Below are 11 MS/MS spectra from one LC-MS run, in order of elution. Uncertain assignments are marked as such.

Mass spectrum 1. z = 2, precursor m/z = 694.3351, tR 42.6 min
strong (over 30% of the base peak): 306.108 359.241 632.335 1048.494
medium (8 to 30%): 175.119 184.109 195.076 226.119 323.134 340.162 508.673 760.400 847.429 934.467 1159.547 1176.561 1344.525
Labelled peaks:
175.12: y1 +R
632.34: y6
760.40: y7 +Q
847.43: y8 +S
934.47: y9 +S
1048.49: y10 +N
1176.56: y11 +Q
340.16: b3 +NPQ
1159.55: y11-NH3
195.08: b2-NH3
323.13: b3-NH3
184.11: a2
226.12: internal PQ
Proposed peptide: NPQNSSQSAD[Methyl]GLR (prob. 45%); alternatively NPQNSSQSADGLR[Methyl] (prob. 25%); alternatively other (prob. 30%)
Same sequence; the site is what is uncertain.

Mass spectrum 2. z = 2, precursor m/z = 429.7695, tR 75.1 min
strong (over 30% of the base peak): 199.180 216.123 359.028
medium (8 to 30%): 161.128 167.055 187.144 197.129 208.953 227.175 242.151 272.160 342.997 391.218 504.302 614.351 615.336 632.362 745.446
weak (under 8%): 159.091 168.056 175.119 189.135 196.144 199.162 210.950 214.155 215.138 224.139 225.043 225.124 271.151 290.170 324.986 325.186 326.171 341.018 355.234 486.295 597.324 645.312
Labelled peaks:
161.13: y1 +K[Methyl]
290.17: y2 +E
391.22: y3 +T
504.30: y4 +L
632.36: y5 +Q
745.45: y6 +L
227.18: b2 +LL
355.23: b3 +Q
272.16: y2-H2O
486.30: y4-H2O
614.35: y5-H2O
615.34: y5-NH3
199.18: a2
187.14: internal LT-CO
197.13: internal LT-H2O
214.16: internal LQ-CO
215.14: internal LT
242.15: internal LQ
Proposed peptide: LLQLTEK[Methyl] (prob. 45%); alternatively LLQLTE[Methyl]K (prob. 40%)
Same sequence; the site is what is uncertain.
From protein: Spectrin beta chain, non-erythrocytic 1 (Sptbn1, Q62261)
Position in protein: 1992-1998

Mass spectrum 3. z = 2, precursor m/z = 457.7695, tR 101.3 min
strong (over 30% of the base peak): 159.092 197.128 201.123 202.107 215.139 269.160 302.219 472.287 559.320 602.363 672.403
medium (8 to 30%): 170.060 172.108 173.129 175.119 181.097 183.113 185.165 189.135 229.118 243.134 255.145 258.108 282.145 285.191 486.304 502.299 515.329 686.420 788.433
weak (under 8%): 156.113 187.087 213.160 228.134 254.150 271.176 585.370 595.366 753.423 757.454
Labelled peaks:
189.14: y1 +R[Methyl]
302.22: y2 +L
502.30: y4 +AE
559.32: y5 +G
672.40: y6 +L
243.13: b2 +EL
172.11: y1-NH3
285.19: y2-NH3
215.14: a2
258.11: internal GAE
Proposed peptide: ELLGAELR[Methyl] (prob. 85%); alternatively other (prob. 15%)
Formula: C40H71N11O13
Explained intensity: 36%
From protein: Arf-GAP with GTPase, ANK repeat and PH domain-containing protein 2 (Agap2, Q3UHD9)
Position in protein: 373-380
Order not fixed by the main ion series: E1-L2, A5-E6

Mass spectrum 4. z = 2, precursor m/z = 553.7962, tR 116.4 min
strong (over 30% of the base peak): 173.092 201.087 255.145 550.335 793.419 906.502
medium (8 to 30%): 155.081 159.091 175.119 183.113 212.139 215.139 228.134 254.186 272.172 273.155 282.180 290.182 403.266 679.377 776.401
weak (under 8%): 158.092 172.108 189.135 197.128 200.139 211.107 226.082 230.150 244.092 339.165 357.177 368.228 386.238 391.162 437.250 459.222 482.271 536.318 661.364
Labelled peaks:
189.14: y1 +R[Methyl]
290.18: y2 +T
403.27: y3 +L
550.34: y4 +F
679.38: y5 +E
793.42: y6 +N
906.50: y7 +L
201.09: b2 +AE
172.11: y1-NH3
272.17: y2-H2O
273.16: y2-NH3
386.24: y3-NH3
661.36: y5-H2O
776.40: y6-NH3
173.09: a2
197.13: internal LT-H2O
200.14: internal LN-CO
215.14: internal LT
226.08: internal NE-H2O
228.13: internal LN
244.09: internal NE
339.17: internal ELN-H2O
357.18: internal ELN
391.16: internal NEF
Proposed peptide: AELNEFLTR[Methyl] (prob. 85%); alternatively other (prob. 15%)
Formula: C49H79N13O16
Explained intensity: 64%
From protein: Small ribosomal subunit protein uS3 (Rps3, P62908)
Position in protein: 19-27
Order not fixed by the main ion series: A1-E2

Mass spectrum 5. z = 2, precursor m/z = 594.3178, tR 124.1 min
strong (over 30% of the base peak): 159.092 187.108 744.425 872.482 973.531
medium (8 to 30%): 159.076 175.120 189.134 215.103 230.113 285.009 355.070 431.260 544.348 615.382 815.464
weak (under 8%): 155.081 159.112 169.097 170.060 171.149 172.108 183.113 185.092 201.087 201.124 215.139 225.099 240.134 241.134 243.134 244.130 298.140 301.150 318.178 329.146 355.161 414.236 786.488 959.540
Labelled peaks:
189.13: y1 +R[Methyl]
318.18: y2 +E
431.26: y3 +L
544.35: y4 +L
615.38: y5 +A
744.43: y6 +E
815.46: y7 +A
872.48: y8 +G
973.53: y9 +T
215.10: b2 +DV
172.11: y1-NH3
301.15: y2-NH3
414.24: y3-NH3
298.14: b3-H2O
355.16: b4-H2O
187.11: a2
159.08: internal TG
183.11: internal VT-H2O
201.09: internal AE
201.12: internal VT
215.14: internal LE-CO
230.11: internal TGA
243.13: internal LE
329.15: internal GAEA
Proposed peptide: DVTGAEALLER[Methyl] (prob. 80%); alternatively DVTGAEALLE[Methyl]R (prob. 10%)
Same sequence; the site is what is uncertain.
From protein: Spectrin alpha chain, non-erythrocytic 1 (Sptan1, P16546)
Position in protein: 1370-1380

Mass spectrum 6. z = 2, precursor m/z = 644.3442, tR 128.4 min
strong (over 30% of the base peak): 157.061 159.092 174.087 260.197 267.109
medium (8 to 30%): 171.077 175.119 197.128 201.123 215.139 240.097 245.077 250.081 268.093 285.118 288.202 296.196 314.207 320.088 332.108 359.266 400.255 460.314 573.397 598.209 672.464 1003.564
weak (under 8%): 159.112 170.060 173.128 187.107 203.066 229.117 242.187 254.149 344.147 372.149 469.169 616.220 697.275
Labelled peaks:
260.20: y2 +IK
359.27: y3 +V
460.31: y4 +T
573.40: y5 +L
672.46: y6 +V
1003.56: y9 +SDE
157.06: b1 +[Formyl]-Q
285.12: b2 +Q
372.15: b3 +S
616.22: b5 +DE
242.19: y2-H2O
267.11: b2-H2O
268.09: b2-NH3
469.17: b4-H2O
598.21: b5-H2O
697.28: b6-H2O
173.13: internal TV-CO
197.13: internal LT-H2O
201.12: internal TV
203.07: internal SD
215.14: internal LT
229.12: internal EV
245.08: internal DE
296.20: internal VLT-H2O
314.21: internal VLT
332.11: internal SDE
344.15: internal DEV
Proposed peptide: [Formyl]-QQSDEVLTVIK (prob. 90%)
Formula: C55H94N14O21
Explained intensity: 64%
Order not fixed by the main ion series: D4-E5, I10-K11

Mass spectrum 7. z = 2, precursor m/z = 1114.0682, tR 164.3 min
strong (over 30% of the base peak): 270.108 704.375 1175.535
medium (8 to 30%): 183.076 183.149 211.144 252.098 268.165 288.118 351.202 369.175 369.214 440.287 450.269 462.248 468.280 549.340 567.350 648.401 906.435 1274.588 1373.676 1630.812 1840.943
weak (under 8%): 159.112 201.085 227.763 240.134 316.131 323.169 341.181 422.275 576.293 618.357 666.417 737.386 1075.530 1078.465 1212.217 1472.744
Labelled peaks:
462.25: y3 +LC[Carbamidomethyl]R[Methyl]
704.38: y5 +LE
906.44: y7 +SD
1078.47: y9 +GD
1175.54: y10 +P
1274.59: y11 +V
1373.68: y12 +V
1472.74: y13 +V
1630.81: y15 +GT
1840.94: y17 +PL
201.09: b2 +EA
288.12: b3 +S
183.08: b2-H2O
270.11: b3-H2O
369.18: b4-H2O
737.39: b8-H2O
183.15: internal PL-CO
211.14: internal PL
268.17: internal PLG
369.21: internal PLGT
468.28: internal PLGTV
567.35: internal PLGTVV
Proposed peptide: EASVPLGTVVVPGDSDLELC[Carbamidomethyl]R[Methyl] (prob. 85%); alternatively other (prob. 15%)
Formula: C95H159N25O34S
Explained intensity: 76%
From protein: Diacylglycerol kinase zeta (Dgkz, Q80UP3)
Position in protein: 669-689
Order not fixed by the main ion series: E1-A2, P5-L6, G7-T8, G13-D14, S15-D16, L17-E18, L19-R21

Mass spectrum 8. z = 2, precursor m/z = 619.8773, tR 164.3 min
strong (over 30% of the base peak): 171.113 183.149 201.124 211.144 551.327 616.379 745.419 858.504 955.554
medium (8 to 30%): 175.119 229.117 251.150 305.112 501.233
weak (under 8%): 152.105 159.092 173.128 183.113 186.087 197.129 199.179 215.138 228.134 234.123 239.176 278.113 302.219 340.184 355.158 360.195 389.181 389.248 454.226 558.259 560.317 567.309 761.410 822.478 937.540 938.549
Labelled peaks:
302.22: y2 +IR[Methyl]
389.25: y3 +S
616.38: y5 +NL
745.42: y6 +E
858.50: y7 +L
955.55: y8 +P
171.11: b2 +GI
937.54: b9
173.13: internal LS-CO
183.11: internal LS-H2O
183.15: internal IP-CO
201.12: internal LS
211.14: internal IP
228.13: internal NL
340.18: internal PLE
454.23: internal PLEN
938.55: b9 M+1
Proposed peptide: GIIPLENLSIR[Methyl] (prob. 60%); alternatively other (prob. 40%)

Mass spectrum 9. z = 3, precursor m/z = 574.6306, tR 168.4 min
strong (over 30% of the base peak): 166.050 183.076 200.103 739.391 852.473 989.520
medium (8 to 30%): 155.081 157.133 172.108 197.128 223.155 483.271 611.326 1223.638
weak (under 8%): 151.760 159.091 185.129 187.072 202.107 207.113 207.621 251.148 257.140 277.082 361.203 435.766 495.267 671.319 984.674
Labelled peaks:
483.27: y3 +FFR[Methyl]
611.33: y4 +Q
739.39: y5 +Q
852.47: y6 +L
989.52: y7 +H
495.27: y7²⁺
1223.64: y9 +SF
200.10: b2 +AQ
183.08: b2-NH3
172.11: a2
157.13: internal LA-CO
185.13: internal LA
187.07: internal AD
223.16: internal HL-CO
251.15: internal HL
Proposed peptide: AQLADSFHLQQFFR[Methyl] (prob. 90%)
Formula: C80H116N22O21
Explained intensity: 78%
From protein: Spectrin alpha chain, non-erythrocytic 1 (Sptan1, P16546)
Position in protein: 567-580
Order not fixed by the main ion series: A1-Q2, L3-D5, S6-F7, F12-R14

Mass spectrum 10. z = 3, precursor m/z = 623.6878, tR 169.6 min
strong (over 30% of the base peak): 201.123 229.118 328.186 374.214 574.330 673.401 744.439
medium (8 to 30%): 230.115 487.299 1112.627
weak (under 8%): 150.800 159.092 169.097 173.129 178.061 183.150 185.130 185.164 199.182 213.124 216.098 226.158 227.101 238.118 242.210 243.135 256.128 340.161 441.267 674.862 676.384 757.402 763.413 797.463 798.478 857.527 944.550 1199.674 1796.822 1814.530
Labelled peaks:
374.21: y3 +GQR[Methyl]
487.30: y4 +L
574.33: y5 +S
673.40: y6 +V
744.44: y7 +A
857.53: y8 +L
944.55: y9 +S
1199.67: y12 +SPA
229.12: b2 +DI
328.19: b3 +V
441.27: b4 +L
757.40: b7 +TQS
201.12: a2
169.10: internal PA
185.13: internal LA
216.10: internal QS
230.12: internal TQ
238.12: internal SPA-H2O
256.13: internal SPA
Proposed peptide: DIVLTQSPASLAVSLGQR[Methyl] (prob. 85%); alternatively other (prob. 15%)
Formula: C81H141N23O27
Explained intensity: 80%
Order not fixed by the main ion series: D1-I2, T5-Q6, P8-A9, G16-R18

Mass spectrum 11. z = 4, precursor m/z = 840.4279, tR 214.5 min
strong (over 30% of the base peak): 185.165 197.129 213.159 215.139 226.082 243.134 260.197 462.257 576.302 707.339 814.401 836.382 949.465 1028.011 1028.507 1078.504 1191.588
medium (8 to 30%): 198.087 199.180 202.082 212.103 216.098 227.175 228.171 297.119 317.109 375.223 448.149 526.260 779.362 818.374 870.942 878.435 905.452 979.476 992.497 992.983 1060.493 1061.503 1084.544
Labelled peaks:
260.20: y2 +LK
375.22: y3 +D
462.26: y4 +S
576.30: y5 +N
707.34: y6 +M
836.38: y7 +E
949.47: y8 +L
1078.50: y9 +E
1191.59: y10 +L
213.16: b2 +IV
814.40: b15²⁺
870.94: b16²⁺ +I
992.50: b18²⁺ +S[Formyl]Q
1028.01: b19²⁺ +A
1084.54: b20²⁺ +L
818.37: y7-H2O
1060.49: y9-H2O
185.17: a2
199.18: internal LL-CO
202.08: internal NS
212.10: internal PN
215.14: internal LE-CO
227.18: internal LL
228.17: internal VK
243.13: internal LE
317.11: internal NSD
448.15: internal MNSD
526.26: internal PNGEK
1028.51: b19²⁺ M+1
1061.50: y9-H2O M+1
Proposed peptide: IVKPNGEKPDEFESGIS[Formyl]QALLELEMNSDLK (prob. 40%); alternatively other (prob. 60%)

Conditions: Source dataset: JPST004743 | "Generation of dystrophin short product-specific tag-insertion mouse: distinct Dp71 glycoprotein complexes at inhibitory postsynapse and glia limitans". The sample was taken from Mus musculus. Anti-HA immunoprecipitation of Dp71 complexes from adult mouse brain tissue; LC-MS/MS on a Q Exactive. Enzyme used for proteolysis: trypsin. MS2 spectra: HCD, acquired on Q Exactive.